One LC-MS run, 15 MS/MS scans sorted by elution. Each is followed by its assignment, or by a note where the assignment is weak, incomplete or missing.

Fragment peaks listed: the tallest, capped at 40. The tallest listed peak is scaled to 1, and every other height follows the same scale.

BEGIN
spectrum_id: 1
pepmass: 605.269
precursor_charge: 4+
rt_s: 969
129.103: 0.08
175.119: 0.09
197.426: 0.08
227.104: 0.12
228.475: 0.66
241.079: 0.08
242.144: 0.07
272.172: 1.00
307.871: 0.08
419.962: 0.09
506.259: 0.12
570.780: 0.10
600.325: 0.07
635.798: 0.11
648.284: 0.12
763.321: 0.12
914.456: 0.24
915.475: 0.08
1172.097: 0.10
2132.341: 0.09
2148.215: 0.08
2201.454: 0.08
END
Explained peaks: [(272.172, "y2"), (914.456, "b8"), (227.104, "int EP"), (506.259, "b9++"), (763.321, "y7"), (570.780, "b10++"), (175.119, "y1")]
Candidate peptides: {"KAKEQEAEPEEQEEDSSSDPR": 0.90}
Modified residues: none; From protein: Microfibrillar-associated protein 1 (MFAP1, P55081); Position in protein: 65-85; Precursor neutral mass: 2417.047 Da

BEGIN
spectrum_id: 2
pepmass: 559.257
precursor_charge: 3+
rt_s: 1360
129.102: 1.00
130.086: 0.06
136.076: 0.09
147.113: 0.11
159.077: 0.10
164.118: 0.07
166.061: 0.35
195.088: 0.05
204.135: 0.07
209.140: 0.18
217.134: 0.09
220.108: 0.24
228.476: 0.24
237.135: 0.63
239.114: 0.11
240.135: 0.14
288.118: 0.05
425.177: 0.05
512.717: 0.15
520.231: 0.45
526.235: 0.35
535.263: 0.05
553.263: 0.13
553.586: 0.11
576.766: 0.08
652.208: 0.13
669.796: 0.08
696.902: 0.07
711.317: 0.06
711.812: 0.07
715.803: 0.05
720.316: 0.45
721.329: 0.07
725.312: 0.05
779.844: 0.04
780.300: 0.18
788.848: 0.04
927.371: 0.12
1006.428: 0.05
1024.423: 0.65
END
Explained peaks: [(129.102, "y1-H2O"), (1024.423, "y9"), (237.135, "b2"), (720.316, "y13++"), (526.235, "y14+++"), (780.300, "y7"), (209.140, "a2"), (512.717, "y9++"), (927.371, "y8"), (553.586, "p-NH3+++"), (147.113, "y1"), (239.114, "int HT"), (159.077, "int TG"), (669.796, "y12++"), (576.766, "y10++"), (711.812, "y13-NH3++"), (130.086, "y1-NH3"), (711.317, "y13-H2O++"), (288.118, "int TGE"), (425.177, "int HTGE"), (788.848, "y14++"), (779.844, "y14-H2O++")]
Candidate peptides: {"VHTGEKPFSCPECNK": 0.99}
Modified residues: none; From protein: Zinc finger protein 425 (ZNF425, Q6IV72); Position in protein: 407-421; Precursor neutral mass: 1674.749 Da

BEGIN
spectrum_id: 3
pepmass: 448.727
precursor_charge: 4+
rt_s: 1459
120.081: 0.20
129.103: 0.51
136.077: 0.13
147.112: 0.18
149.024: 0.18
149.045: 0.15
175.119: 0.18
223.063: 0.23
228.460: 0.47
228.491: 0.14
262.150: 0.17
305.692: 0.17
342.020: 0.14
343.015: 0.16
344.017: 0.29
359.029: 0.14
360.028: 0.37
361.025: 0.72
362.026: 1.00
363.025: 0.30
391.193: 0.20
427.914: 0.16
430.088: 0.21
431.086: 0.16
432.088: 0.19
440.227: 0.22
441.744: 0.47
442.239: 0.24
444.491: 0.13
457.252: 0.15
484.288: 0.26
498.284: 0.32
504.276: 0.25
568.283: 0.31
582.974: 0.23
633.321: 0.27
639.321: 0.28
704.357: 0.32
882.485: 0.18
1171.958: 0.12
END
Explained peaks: [(129.103, "y1-H2O"), (441.744, "b9++"), (498.284, "b10++"), (882.485, "b9"), (147.112, "y1")]
Candidate peptides: {"PGKLRSDAGLESDTAM[+15.9949]K": 0.60}
Precursor neutral mass: 1790.879 Da

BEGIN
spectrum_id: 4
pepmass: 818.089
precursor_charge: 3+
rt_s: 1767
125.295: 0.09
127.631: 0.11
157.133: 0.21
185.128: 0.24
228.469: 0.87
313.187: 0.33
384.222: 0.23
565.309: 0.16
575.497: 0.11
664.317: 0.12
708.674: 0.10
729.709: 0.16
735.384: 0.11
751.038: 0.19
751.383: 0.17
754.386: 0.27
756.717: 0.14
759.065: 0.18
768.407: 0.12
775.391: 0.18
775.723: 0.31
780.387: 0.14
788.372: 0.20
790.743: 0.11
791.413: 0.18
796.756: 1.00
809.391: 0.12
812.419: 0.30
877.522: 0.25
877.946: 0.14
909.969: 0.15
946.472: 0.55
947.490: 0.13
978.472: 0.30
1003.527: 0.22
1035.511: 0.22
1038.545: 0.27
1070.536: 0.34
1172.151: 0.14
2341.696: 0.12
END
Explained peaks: [(796.756, "p-CH4SO+++"), (946.472, "y15-CH4SO++"), (1070.536, "y17++"), (313.187, "b3"), (812.419, "p-NH3+++"), (978.472, "y15++"), (1038.545, "y17-CH4SO++"), (877.522, "y7"), (185.128, "b2"), (384.222, "b4"), (157.133, "a2"), (788.372, "b13++"), (565.309, "y9++"), (780.387, "y19+++"), (756.717, "y18+++")]
Candidate peptides: {"LAQALHEM[+15.9949]REQHDAQVRLYK": 0.90}
Modified residues: oxidation on M8; From protein: Lamin-B1 (LMNB1, P20700); Position in protein: 242-261; Precursor neutral mass: 2451.245 Da

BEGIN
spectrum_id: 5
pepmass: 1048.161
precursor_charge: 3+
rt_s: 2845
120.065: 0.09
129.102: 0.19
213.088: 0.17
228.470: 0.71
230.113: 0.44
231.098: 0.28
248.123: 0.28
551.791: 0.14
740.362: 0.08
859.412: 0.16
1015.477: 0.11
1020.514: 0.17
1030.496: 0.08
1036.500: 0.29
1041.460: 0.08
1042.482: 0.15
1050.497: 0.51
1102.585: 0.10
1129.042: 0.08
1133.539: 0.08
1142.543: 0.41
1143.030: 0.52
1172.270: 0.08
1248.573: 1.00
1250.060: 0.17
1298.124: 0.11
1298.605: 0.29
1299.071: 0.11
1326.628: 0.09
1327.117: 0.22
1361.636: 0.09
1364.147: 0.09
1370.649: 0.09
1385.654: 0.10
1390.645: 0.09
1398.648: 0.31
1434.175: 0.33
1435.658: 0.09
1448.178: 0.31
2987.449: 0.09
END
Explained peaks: [(1248.573, "b23++"), (1050.497, "b19++"), (230.113, "y2-H2O"), (1142.543, "b21++"), (1398.648, "b27++"), (1448.178, "b28++"), (231.098, "y2-NH3"), (248.123, "y2"), (1327.117, "y25-NH3++"), (213.088, "int PD"), (859.412, "y9"), (1042.482, "p-NH3+++"), (1298.124, "b24++"), (1326.628, "b25++"), (1364.147, "y26++"), (120.065, "y1"), (1361.636, "b26-NH3++"), (1133.539, "b21-H2O++")]
Candidate peptides: {"LSNTGEYESQRFRASSQSAPSPDVGSGVQT": 0.90}
Modified residues: none; From protein: Isoform 2 of Probable thioesterase PNKD (PNKD, Q8N490-2); Position in protein: 113-142; Precursor neutral mass: 3141.461 Da

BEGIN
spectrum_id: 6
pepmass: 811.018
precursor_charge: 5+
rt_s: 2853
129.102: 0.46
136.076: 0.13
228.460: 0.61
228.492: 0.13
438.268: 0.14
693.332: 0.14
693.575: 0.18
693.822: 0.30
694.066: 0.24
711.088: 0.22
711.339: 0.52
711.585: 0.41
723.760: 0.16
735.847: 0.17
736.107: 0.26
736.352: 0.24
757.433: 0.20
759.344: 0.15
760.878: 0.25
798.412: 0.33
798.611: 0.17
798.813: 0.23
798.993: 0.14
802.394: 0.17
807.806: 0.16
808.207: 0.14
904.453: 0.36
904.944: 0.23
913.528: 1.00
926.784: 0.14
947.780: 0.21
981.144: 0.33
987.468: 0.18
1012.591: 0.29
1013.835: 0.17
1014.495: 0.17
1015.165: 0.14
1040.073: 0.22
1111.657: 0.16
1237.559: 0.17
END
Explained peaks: [(913.528, "y8"), (129.102, "y1-H2O"), (1012.591, "y9"), (1040.073, "y18++"), (947.780, "b23+++"), (757.433, "y6"), (1013.835, "b25+++"), (1111.657, "y10"), (759.344, "b6"), (438.268, "y4"), (136.076, "imm. Y")]
Candidate peptides: {"KMQQENM[+15.9949]KPQEQLTLEPYERDHAVVVGVYRPPPK": 0.55, "KM[+15.9949]QQENMKPQEQLTLEPYERDHAVVVGVYRPPPK": 0.05}
The fragments leave the site open.
Precursor neutral mass: 4050.054 Da

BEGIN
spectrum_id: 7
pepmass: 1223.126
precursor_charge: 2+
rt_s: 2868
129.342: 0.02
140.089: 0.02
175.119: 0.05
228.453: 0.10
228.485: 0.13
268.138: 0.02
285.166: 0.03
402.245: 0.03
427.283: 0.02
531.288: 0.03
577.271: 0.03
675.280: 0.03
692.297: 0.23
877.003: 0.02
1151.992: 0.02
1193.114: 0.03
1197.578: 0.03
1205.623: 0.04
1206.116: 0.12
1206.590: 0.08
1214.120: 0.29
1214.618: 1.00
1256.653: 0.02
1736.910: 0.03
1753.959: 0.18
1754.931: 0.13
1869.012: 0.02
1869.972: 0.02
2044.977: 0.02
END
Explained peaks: [(1214.618, "p-NH3++"), (1214.120, "p-H2O++"), (692.297, "b5"), (1753.959, "y14"), (175.119, "y1"), (285.166, "b2"), (675.280, "b5-NH3"), (402.245, "y3"), (577.271, "b4"), (531.288, "y4"), (1736.910, "y14-NH3"), (268.138, "b2-NH3"), (1256.653, "y10")]
Candidate peptides: {"QRYEDQLKQQQLLNEENLR": 0.90}
Modified residues: none; Precursor neutral mass: 2444.237 Da

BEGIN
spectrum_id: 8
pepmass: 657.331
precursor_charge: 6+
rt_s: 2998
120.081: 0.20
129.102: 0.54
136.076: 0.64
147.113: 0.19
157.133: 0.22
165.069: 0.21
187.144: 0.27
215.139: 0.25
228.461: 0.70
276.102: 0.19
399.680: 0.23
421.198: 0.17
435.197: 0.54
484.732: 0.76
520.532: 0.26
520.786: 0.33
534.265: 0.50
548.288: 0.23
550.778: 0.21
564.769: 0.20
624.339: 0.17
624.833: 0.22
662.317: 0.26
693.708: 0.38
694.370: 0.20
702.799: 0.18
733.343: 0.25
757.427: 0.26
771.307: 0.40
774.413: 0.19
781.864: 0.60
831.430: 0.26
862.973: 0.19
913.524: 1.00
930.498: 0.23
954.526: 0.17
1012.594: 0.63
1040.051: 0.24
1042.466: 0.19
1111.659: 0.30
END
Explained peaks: [(913.524, "y8"), (136.076, "imm. Y"), (1012.594, "y9"), (129.102, "y1-H2O"), (693.708, "y18+++"), (1111.659, "y10"), (757.427, "y6"), (1040.051, "y18++"), (147.113, "y1"), (774.413, "y20+++"), (276.102, "b2"), (702.799, "b11++")]
Candidate peptides: {"M[+15.9949]QQENM[+15.9949]KPQEQLTLEPYERDHAVVVGVYRPPPK": 0.90}
Modified residues: oxidation on M1 and oxidation on M6; From protein: rRNA 2'-O-methyltransferase fibrillarin (FBL, P22087); Position in protein: 286-318; Precursor neutral mass: 3937.942 Da

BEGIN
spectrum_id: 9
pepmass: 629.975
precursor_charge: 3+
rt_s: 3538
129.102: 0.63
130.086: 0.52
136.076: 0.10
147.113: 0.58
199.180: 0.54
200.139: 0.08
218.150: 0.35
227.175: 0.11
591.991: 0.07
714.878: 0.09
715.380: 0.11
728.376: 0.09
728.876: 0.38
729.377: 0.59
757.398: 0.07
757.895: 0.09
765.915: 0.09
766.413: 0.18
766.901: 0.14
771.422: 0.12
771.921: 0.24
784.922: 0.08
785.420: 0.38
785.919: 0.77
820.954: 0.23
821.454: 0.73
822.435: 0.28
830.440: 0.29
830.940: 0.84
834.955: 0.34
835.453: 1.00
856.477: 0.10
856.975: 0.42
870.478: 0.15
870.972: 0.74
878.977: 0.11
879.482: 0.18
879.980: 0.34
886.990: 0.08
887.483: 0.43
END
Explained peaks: [(129.102, "y1-H2O"), (147.113, "y1"), (130.086, "y1-NH3"), (136.076, "imm. Y")]
Candidate peptides: {"KGTDIMYTGTLDCWRK": 0.60}
Precursor neutral mass: 1886.903 Da

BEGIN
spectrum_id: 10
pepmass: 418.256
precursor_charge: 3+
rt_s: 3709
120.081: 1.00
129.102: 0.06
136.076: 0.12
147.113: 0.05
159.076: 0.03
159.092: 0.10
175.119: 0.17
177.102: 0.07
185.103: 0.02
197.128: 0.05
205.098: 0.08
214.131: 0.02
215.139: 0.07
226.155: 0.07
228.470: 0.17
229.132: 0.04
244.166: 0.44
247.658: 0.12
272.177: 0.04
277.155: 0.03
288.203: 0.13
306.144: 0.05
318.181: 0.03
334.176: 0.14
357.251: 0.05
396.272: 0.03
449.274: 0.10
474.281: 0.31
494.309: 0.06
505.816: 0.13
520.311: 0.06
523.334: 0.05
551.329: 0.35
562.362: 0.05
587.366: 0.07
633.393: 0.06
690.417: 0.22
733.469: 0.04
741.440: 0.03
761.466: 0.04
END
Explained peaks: [(551.329, "b5-H2O"), (474.281, "y3"), (175.119, "y1"), (288.203, "y2"), (505.816, "y8++"), (247.658, "b4-H2O++"), (159.092, "imm. W"), (449.274, "y7++"), (587.366, "y4"), (215.139, "a2"), (494.309, "b4-H2O"), (562.362, "y9++"), (761.466, "b7-H2O"), (229.132, "y3-NH3++"), (741.440, "y6")]
Candidate peptides: {"ELIRGPIWLR": 0.99}
Modified residues: none; From protein: Large ribosomal subunit protein mL51 (MRPL51, Q4U2R6); Position in protein: 72-81; Precursor neutral mass: 1251.746 Da

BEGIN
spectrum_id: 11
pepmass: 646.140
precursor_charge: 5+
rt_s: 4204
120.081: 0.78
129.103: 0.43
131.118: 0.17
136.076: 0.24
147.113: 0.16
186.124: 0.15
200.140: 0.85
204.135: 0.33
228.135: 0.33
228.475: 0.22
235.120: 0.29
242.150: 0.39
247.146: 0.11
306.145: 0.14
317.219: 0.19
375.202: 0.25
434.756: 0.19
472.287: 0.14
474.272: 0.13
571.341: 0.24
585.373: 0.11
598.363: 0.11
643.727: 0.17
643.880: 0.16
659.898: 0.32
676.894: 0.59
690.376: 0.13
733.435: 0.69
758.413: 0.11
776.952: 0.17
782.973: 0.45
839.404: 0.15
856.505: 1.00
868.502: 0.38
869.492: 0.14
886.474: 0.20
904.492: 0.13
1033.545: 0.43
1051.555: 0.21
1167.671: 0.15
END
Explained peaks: [(120.081, "imm. F"), (733.435, "y13++"), (129.103, "y1-H2O"), (204.135, "y2"), (659.898, "y12++"), (235.120, "b2"), (375.202, "int NIF"), (317.219, "y3"), (776.952, "y14++"), (147.113, "y1"), (186.124, "y2-H2O"), (839.404, "b8"), (306.145, "int SFA"), (474.272, "int NIFV")]
Candidate peptides: {"HPGSFDVVHVKDANGNSFATRLSNIFVIGK": 0.90}
Modified residues: none; From protein: Small ribosomal subunit protein eS4, X isoform (RPS4X, P62701); Position in protein: 201-230; Precursor neutral mass: 3225.664 Da

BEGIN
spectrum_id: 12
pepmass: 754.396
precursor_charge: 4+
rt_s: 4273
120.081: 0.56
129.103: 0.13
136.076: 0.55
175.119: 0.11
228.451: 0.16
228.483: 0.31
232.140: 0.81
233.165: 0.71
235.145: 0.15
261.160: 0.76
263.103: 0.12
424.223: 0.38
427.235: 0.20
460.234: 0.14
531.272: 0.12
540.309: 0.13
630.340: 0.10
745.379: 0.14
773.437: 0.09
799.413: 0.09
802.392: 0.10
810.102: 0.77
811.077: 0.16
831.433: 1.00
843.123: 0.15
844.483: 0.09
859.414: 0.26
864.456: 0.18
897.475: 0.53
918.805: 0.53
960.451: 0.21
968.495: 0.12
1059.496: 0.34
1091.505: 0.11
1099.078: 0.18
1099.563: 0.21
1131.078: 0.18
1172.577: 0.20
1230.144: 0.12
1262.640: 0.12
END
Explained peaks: [(831.433, "y21+++"), (232.140, "y2"), (261.160, "b2"), (233.165, "a2"), (120.081, "imm. F"), (136.076, "imm. Y"), (918.805, "y23+++"), (424.223, "b3"), (864.456, "y22+++"), (175.119, "y1")]
Candidate peptides: {"LFYVPQRPYM[+15.9949]TLGTLRDQVIYPDGR": 0.90}
Modified residues: oxidation on M10; From protein: ATP-binding cassette sub-family D member 3 (ABCD3, P28288); Position in protein: 505-529; Precursor neutral mass: 3013.555 Da

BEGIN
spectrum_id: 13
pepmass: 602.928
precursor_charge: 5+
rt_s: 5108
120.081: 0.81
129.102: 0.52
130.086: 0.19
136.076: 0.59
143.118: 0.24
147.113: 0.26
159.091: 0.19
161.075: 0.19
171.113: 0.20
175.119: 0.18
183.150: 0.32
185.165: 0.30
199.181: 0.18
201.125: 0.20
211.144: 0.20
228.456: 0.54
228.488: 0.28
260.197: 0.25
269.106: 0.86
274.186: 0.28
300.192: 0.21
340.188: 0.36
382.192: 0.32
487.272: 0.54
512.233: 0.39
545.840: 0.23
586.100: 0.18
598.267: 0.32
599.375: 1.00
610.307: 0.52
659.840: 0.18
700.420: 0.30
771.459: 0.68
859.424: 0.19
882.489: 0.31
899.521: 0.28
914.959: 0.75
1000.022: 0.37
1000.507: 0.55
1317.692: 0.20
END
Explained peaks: [(599.375, "y5"), (269.106, "b2"), (914.959, "b16++"), (771.459, "y7"), (610.307, "b16+++"), (129.102, "y1-H2O"), (512.233, "int PGLED"), (1000.022, "b18++"), (340.188, "int PLE"), (598.267, "b5"), (382.192, "b3"), (183.150, "int LP-CO"), (882.489, "y8-NH3"), (700.420, "y6"), (899.521, "y8"), (147.113, "y1"), (260.197, "y2"), (143.118, "int GL-CO"), (300.192, "y5++"), (1317.692, "b11"), (211.144, "int LP"), (171.113, "int GL"), (130.086, "y1-NH3")]
Candidate peptides: {"MHITDMKLPHLPGLEDLGIQATPLELK": 0.90}
Modified residues: none; From protein: NADH dehydrogenase [ubiquinone] 1 alpha subcomplex subunit 9, mitochondrial (NDUFA9, Q16795); Position in protein: 322-348; Precursor neutral mass: 3009.604 Da

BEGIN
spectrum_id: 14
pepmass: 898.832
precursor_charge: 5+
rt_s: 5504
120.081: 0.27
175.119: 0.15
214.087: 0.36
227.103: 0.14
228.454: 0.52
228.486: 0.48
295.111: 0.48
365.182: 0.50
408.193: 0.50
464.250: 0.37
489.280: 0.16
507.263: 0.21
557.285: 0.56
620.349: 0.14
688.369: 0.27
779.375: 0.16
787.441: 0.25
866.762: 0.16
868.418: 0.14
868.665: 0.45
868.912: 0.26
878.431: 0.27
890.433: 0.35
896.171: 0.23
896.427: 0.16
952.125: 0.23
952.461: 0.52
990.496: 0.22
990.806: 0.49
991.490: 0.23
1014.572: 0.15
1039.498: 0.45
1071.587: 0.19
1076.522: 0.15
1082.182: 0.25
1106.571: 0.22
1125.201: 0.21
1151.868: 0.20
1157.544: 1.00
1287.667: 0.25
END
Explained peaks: [(1157.544, "y28+++"), (557.285, "y9++"), (952.461, "y23+++ isotope"), (408.193, "b3"), (295.111, "b2"), (1039.498, "y25+++"), (120.081, "imm. F"), (1082.182, "y26+++"), (952.125, "y23+++"), (1125.201, "y27+++"), (507.263, "b4"), (175.119, "y1"), (620.349, "b5")]
Candidate peptides: {"FM[+15.9949]LVLASNQPEQFDWAINDRINEMVHFDLPGQEERER": 0.90}
Modified residues: oxidation on M2; From protein: ATPase family AAA domain-containing protein 3A (ATAD3A, Q9NVI7); Position in protein: 447-483; Precursor neutral mass: 4489.124 Da

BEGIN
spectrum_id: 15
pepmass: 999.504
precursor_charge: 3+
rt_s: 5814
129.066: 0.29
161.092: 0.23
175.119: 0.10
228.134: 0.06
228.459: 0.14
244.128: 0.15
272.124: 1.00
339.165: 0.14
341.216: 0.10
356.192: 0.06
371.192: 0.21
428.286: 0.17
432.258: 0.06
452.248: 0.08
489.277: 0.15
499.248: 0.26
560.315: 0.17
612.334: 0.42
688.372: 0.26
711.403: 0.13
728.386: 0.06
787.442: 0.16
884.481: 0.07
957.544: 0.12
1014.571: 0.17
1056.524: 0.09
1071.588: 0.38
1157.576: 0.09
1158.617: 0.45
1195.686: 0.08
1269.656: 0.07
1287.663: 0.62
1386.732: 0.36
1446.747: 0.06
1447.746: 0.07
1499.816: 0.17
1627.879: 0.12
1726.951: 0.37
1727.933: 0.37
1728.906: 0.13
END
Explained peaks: [(428.286, "b4"), (1056.524, "y11"), (1157.576, "y12"), (884.481, "y9"), (728.386, "y7")]
Candidate peptides: {"SKIVEFLQSFDEITAMTGDGVNDAPALK": 0.60}
Precursor neutral mass: 2995.490 Da

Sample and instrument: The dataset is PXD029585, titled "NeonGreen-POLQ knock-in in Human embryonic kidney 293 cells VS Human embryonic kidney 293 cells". The sample was sourced from Homo sapiens. Sample details: strain: HEK-293T; material: nuclear extract; extract: mNeonGreen-Trap immunoprecipitation. Enzymatic digestion was performed using trypsin. Measured on Orbitrap Exploris 480 (HCD).